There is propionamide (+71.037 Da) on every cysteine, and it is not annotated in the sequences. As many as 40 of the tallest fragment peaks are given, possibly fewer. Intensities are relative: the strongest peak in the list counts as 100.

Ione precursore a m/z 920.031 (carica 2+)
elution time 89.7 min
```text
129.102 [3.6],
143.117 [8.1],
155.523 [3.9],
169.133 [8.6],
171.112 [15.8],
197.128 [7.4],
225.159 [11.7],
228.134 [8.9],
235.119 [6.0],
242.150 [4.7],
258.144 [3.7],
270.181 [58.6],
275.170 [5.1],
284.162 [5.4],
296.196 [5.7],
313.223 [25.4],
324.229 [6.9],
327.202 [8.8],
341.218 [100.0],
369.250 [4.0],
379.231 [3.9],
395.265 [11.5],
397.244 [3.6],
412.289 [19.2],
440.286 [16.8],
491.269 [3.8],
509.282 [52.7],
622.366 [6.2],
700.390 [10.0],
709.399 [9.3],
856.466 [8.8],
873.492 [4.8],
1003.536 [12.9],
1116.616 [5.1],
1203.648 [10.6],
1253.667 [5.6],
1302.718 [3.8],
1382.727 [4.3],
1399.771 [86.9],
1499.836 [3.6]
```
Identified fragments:
y1-H2O 129.102
a2 143.117
internal VP-CO 169.133
b2 171.112
internal VP 197.128
internal PH 235.119
y2-NH3 258.144
b3 270.181
y2 275.170
internal PVS 284.162
internal VPV 296.196
a4 313.223
b4 341.218
internal PVSI 397.244
a5 412.289
b5 440.286
y4-H2O 491.269
y4 509.282
y5 622.366
y12 2+ 700.390
y6 709.399
y7 856.466
y8 1003.536
y9 1116.616
y10 1203.648
y11 1302.718
y12 1399.771
Putative peptide: GLVAVPVSIFFSLPHQK (prob. 0.99)
Mods: none; Formula: C89H139N21O21; Theoretical neutral mass: 1838.0454 Da; Neutral mass: 1838.047 Da; Stretches of unproven order: G1-L2, P14-H15, Q16-K17

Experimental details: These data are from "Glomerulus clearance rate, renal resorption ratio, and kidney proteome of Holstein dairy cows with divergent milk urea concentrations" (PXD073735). Sample source (organism): Bos taurus. Recorded for this sample: strain: German Holstein; material: kidney cortex and medulla; medium: total mixed ration, 15% crude protein. enzyme=trypsin. Acquisition was done on Q Exactive HF.